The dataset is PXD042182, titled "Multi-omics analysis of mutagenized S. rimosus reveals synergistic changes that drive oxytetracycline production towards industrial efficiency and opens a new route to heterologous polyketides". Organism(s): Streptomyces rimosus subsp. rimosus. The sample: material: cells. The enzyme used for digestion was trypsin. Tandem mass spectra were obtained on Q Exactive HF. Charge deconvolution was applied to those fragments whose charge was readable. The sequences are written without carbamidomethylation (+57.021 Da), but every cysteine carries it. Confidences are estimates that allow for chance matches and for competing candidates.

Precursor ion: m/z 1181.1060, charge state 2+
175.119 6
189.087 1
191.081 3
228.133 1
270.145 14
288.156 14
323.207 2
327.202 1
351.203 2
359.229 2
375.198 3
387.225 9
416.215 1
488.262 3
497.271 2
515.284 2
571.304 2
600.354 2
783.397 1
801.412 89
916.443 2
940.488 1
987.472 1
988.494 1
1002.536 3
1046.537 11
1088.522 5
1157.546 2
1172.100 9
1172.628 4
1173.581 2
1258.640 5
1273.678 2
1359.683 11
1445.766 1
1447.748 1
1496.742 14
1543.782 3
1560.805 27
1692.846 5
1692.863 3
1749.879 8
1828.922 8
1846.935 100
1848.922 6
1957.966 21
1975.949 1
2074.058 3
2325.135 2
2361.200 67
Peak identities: y18 (1846.94); y7 (801.41); parent (2361.20); b16 (1560.81); y19-NH3 (1957.97); b3-H2O (270.15); y14 (1496.74); b3 (288.16); y13 (1359.68); b4 (387.23); parent-H2O++ (1172.10); y18-H2O (1828.92); y17 (1749.88); y1 (175.12); y12 (1258.64); y10 (1088.52); int. PGPVH (488.26); y3 (375.20); b16-NH3 (1543.78); y16 (1692.86); b10 (1002.54); y20 (2074.06); y8 (916.44); int. PGPV (351.20); a4 (359.23); b5 (515.28); b5-H2O (497.27); b13 (1273.68); int. VQ (228.13); y7-H2O (783.40); y9 (987.47); b15 (1445.77); b2 (189.09); int. VVQ (327.20)
Candidate: STVVQPGPVHTGLTADPSIEAER - secure
Modifications: none; Chemical formula: C101H165N29O36; Monoisotopic mass: 2360.1972 Da; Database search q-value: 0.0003; Source protein: DUF3037 domain-containing protein (SRIMR7_36100, A0ABY3ZCS4); Position in protein: 102-124; Measured neutral mass: 2360.197 Da